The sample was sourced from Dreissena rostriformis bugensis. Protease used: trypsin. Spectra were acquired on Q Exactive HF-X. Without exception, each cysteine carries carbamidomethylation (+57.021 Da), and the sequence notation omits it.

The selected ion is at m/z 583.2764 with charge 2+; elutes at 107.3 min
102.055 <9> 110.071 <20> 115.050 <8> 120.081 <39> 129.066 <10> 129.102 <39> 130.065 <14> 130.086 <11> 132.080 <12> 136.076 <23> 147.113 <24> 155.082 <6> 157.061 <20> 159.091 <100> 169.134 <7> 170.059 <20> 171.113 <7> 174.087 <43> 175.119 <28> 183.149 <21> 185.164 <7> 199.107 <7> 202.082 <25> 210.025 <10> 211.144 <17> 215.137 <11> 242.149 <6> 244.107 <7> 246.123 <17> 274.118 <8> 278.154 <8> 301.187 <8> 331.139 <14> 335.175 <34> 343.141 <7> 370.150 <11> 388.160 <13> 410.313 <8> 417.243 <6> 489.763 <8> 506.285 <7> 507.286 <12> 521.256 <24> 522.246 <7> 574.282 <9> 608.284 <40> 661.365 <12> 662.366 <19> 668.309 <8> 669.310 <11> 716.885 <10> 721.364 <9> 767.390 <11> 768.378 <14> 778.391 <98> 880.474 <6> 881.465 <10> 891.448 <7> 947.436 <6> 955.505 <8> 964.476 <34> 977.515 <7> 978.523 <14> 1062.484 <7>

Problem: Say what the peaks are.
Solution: {"147.113": "y1 +K", "278.154": "y2 +M", "335.175": "y3 +G", "521.256": "y4 +W", "608.284": "y5 +S", "721.364": "y6 +L", "778.391": "y7 +G", "964.476": "y8 +W", "202.082": "b2 +NS", "388.160": "b3 +W", "129.102": "y1-H2O", "130.086": "y1-NH3", "947.436": "y8-NH3", "370.150": "b3-H2O", "174.087": "a2", "171.113": "GL internal", "244.107": "WG internal", "246.123": "SW-CO internal", "274.118": "SW internal", "331.139": "SWG internal", "159.091": "immonium W"}

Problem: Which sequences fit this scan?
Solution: NSWGLSWGMK
ID confidence: 99%

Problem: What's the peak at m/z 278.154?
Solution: The signal at m/z 278.154 corresponds to y2, namely the last 2 residues (MK), charge 1+.

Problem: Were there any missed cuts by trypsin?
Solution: None present.